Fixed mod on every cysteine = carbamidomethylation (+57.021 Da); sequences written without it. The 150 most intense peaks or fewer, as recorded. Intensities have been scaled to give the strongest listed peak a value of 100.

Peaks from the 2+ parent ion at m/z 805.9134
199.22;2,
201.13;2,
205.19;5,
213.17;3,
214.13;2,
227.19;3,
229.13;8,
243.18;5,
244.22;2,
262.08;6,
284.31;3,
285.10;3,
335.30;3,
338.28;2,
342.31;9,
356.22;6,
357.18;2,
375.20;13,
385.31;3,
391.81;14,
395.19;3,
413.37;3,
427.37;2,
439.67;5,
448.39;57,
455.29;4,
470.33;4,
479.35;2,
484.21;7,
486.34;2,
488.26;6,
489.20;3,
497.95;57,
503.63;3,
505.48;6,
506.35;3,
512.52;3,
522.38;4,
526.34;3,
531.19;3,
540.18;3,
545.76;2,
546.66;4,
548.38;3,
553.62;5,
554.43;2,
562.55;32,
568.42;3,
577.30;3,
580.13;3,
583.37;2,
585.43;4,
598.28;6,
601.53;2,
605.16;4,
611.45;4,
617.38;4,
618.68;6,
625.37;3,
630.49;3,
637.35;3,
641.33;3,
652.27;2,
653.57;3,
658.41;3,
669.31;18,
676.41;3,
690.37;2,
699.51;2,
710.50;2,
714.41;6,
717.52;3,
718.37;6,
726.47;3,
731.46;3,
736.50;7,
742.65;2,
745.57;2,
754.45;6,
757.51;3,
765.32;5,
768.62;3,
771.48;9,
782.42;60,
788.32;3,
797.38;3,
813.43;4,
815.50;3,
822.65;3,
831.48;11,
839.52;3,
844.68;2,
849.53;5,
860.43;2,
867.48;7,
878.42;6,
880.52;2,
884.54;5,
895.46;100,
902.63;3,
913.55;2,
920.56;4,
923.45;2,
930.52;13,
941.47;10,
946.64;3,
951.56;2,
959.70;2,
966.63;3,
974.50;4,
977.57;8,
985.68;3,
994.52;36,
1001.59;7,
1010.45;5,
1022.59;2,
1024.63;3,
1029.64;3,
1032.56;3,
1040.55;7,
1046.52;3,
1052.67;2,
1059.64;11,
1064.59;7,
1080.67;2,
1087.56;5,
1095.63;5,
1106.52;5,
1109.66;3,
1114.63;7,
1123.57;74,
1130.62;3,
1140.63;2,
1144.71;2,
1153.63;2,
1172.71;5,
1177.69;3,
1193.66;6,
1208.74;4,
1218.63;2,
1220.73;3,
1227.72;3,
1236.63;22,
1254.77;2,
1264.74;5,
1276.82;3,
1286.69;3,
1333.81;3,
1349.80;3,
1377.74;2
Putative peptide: M[+15.9949]HAQNALLVELLGGE
P(correct): 0.99
Mods: oxidation on M1; Chemical formula: C69H115N19O23S; Share of listed intensity explained: 55%; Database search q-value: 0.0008; Observed mass: 1609.812 Da; Order not fixed by the main ion series: M1-H2, G14-E15
Identified fragments: 205.19 [y2] | 262.08 [y3] | 285.10 [b2] | 356.22 [b3] | 375.20 [y4] | 391.81 [b7 2+] | 448.39 [b8 2+] | 484.21 [b4] | 488.26 [y5] | 497.95 [b9 2+] | 562.55 [b10 2+] | 598.28 [b5] | 617.38 [y6] | 641.33 [a6] | 652.27 [b6-NH3] | 669.31 [b6] | 765.32 [b7-NH3] | 782.42 [b7] | 878.42 [b8-NH3] | 895.46 [b8] | 977.57 [b9-NH3] | 994.52 [b9] | 1106.52 [b10-NH3] | 1109.66 [y11-H2O] | 1123.57 [b10] | 1218.63 [b11-H2O] | 1236.63 [b11] | 1349.80 [b12]

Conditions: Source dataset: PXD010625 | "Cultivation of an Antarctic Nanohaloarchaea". The sample: run type: fraction series; organism: Candidatus Nanohaloarchaeum antarcticus with Halorubrum lacusprofundi (enrichment co-culture); material: cells (whole cell protein extract); extract: SDS-PAGE gel slice, in-gel trypsin digest; fraction: gel slice below 52 kDa. Digestion: trypsin. Instrument for these spectra: Orbitrap Fusion Lumos. Fragment masses are of low resolution, good to about 0.5 m/z.